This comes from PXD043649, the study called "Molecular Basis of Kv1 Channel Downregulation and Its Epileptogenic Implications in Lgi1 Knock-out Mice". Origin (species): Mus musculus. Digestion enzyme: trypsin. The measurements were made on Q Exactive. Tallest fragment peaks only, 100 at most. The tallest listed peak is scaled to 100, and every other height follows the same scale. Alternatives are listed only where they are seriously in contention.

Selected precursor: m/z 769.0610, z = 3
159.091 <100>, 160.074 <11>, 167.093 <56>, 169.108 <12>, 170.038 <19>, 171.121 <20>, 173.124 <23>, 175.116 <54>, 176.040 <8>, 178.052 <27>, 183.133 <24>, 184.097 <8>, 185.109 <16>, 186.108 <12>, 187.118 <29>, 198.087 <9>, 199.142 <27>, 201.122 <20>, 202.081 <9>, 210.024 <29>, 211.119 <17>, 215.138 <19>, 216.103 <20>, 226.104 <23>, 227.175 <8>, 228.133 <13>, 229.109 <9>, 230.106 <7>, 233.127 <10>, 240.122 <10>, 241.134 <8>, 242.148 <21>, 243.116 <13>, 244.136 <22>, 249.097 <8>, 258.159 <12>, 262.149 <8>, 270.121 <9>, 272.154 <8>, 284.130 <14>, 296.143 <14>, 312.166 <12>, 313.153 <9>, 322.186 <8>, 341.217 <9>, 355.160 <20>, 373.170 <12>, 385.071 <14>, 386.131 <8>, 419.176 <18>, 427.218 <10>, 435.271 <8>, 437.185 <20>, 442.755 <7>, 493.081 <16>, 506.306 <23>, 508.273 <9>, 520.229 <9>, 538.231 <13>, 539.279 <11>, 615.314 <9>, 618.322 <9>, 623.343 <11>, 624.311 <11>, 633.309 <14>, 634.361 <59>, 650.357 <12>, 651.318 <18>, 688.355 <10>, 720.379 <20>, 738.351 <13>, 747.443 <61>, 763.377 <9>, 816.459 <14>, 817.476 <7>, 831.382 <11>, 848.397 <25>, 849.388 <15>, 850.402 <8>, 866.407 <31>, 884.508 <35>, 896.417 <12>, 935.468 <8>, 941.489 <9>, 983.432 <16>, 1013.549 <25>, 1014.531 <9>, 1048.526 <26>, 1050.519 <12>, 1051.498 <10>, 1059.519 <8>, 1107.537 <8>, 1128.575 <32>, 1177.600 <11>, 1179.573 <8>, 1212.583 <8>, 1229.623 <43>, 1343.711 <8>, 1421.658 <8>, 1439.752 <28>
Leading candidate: (cam)-NQHTLSQPLTDEHLQALFR (toss-up, 50%); NQH(cam)TLSQPLTDEHLQALFR (long shot, 20%)
The fragments leave the site open.
Observed mass: 2304.161 Da
Annotated peaks for the leading candidate: 175.116 y1; 322.186 y2; 419.176 b3-H2O; 427.218 internal-PLTD; 435.271 y3; 437.185 b3; 442.755 y7^2; 506.306 y4; 520.229 b4-H2O; 538.231 b4; 615.314 y10^2; 633.309 b5-H2O; 634.361 y5; 651.318 b5; 720.379 y12^2; 738.351 b6; 747.443 y6; 763.377 precursor-NH3^3; 848.397 b7-H2O; 849.388 b7-NH3; 866.407 b7; 884.508 y7; 1013.549 y8; 1059.519 b9-NH3; 1128.575 y9; 1177.600 b10; 1212.583 y10-NH3; 1229.623 y10; 1421.658 b12; 1439.752 y12